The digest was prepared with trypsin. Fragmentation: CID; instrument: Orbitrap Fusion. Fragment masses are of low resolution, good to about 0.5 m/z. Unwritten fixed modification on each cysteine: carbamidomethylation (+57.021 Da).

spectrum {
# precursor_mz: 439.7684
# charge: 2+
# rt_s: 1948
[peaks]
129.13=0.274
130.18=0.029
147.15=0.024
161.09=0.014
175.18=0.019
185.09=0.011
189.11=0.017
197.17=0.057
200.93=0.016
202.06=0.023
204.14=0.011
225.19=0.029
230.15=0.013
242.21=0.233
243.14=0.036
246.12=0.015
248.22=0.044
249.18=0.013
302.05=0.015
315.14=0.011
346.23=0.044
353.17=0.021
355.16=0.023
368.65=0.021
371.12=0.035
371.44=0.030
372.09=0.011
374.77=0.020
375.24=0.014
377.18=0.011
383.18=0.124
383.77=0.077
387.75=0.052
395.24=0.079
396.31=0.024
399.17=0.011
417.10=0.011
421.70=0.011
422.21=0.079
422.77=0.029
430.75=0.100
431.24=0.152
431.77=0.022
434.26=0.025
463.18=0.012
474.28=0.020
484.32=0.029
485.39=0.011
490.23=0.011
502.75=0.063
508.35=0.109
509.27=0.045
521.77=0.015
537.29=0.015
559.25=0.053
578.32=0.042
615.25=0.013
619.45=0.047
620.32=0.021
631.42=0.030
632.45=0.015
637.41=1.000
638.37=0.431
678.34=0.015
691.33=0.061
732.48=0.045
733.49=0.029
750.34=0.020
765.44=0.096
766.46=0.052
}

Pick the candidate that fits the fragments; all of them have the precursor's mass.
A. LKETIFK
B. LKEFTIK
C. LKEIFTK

LKEIFTK, listed as C. Matches (b and y ions) = 8 for A, 9 for B and 12 for C.

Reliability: very strong, 99%
Fragment ions:
129.13	y1-H2O
147.15	y1
225.19	b2-NH3
242.21	b2
248.22	y2
353.17	b3-H2O
383.18	y6++
395.24	y3
396.31	y3 M+1
430.75	prec-H2O++
484.32	b4
485.39	b4 M+1
508.35	y4
509.27	y4 M+1
619.45	y5-H2O
631.42	b5
632.45	b5 M+1
637.41	y5
638.37	y5 M+1
732.48	b6
765.44	y6
766.46	y6 M+1